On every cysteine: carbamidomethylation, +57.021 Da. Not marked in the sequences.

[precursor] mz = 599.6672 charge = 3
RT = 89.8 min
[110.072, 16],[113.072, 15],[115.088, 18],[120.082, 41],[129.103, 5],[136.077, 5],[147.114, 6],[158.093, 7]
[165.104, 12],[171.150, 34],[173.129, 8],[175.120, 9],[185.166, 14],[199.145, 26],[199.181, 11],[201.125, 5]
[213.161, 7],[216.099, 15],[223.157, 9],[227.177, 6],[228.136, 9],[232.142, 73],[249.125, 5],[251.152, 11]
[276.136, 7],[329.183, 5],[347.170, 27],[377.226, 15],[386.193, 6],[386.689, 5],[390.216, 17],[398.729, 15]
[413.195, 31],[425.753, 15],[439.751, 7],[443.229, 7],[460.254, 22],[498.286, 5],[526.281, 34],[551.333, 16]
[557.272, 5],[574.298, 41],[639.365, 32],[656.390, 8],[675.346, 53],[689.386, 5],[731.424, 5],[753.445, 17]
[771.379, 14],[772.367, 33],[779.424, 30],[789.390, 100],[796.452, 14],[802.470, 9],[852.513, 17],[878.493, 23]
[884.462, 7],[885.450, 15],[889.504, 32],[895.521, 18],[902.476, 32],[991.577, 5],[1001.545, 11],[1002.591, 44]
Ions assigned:
mz,ion
175.120,y1
232.142,y2
347.170,y3
460.254,y4
574.298,y5
675.346,y6
789.390,y7
902.476,y8
1001.545,y9
276.136,b2
413.195,b3
526.281,b4
639.365,b5
796.452,b6
398.729,b6²⁺
895.521,b7
158.093,y1-NH3
443.229,y4-NH3
557.272,y5-NH3
771.379,y7-H2O
772.367,y7-NH3
386.193,y7-H2O²⁺
386.689,y7-NH3²⁺
884.462,y8-H2O
885.450,y8-NH3
779.424,b6-NH3
390.216,b6-NH3²⁺
878.493,b7-NH3
439.751,b7-NH3²⁺
991.577,b8-NH3
498.286,a4
185.166,internal VL-CO
199.181,internal IL-CO
213.161,internal VL
216.099,internal NT
223.157,internal HI-CO
227.177,internal IL
228.136,internal LN
251.152,internal HI
329.183,internal LNT
110.072,imm. H
120.082,imm. F
Putative peptide: FQHILR[Deamidated]VLNTNIDGR, 99%
Formula: C79H129N25O23
Theoretical neutral mass: 1795.9693 Da
Precursor error: +5.8 ppm
Backbone bonds with an ion: 13 of 14
Taxon: Homo sapiens

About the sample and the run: The sample is from Homo sapiens. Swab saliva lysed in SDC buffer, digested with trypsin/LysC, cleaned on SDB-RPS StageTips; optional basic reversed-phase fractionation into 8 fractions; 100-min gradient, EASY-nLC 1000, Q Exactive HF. Recorded for this sample: material: saliva; clinical group: healthy; fraction: 1. For digestion, trypsin was used. The method of fragmentation was HCD.